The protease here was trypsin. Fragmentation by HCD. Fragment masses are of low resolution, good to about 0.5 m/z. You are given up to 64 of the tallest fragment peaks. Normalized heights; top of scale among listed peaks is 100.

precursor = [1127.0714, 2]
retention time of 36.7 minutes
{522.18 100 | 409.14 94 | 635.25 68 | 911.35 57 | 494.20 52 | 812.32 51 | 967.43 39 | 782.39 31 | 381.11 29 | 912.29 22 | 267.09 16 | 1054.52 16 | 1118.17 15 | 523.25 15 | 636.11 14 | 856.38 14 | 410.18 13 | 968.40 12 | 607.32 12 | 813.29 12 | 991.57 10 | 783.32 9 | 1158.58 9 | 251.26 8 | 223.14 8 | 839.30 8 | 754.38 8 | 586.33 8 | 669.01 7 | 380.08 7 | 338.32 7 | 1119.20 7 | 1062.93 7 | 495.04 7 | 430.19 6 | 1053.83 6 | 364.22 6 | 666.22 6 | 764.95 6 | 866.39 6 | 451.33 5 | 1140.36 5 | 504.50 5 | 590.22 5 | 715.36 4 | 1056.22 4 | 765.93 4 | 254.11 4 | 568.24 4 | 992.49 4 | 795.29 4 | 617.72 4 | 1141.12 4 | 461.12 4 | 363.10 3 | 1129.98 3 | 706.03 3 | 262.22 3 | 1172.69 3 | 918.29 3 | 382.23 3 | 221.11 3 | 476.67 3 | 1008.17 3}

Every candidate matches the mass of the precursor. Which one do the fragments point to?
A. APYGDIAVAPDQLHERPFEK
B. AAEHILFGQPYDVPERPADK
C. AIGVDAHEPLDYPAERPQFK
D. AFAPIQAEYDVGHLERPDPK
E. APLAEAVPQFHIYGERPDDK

B
Matched b and y ions: 4 for A, 16 for B, 3 for C, 3 for D and 3 for E.

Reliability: 0.99
Annotated peaks:
430.19 → y4
586.33 → y5
715.36 → y6
812.32 → y7
911.35 → y8
866.39 → y15^2+
991.57 → y17^2+
409.14 → b4
522.18 → b5
635.25 → b6
782.39 → b7
839.30 → b8
967.43 → b9
568.24 → y5-18
795.29 → y7-17
254.11 → b3-18
381.11 → a4
494.20 → a5
607.32 → a6
754.38 → a7
1118.17 → p-18^2+
410.18 → b4 iso1
523.25 → b5 iso1
636.11 → b6 iso1
783.32 → b7 iso1
813.29 → y7 iso1
912.29 → y8 iso1
968.40 → b9 iso1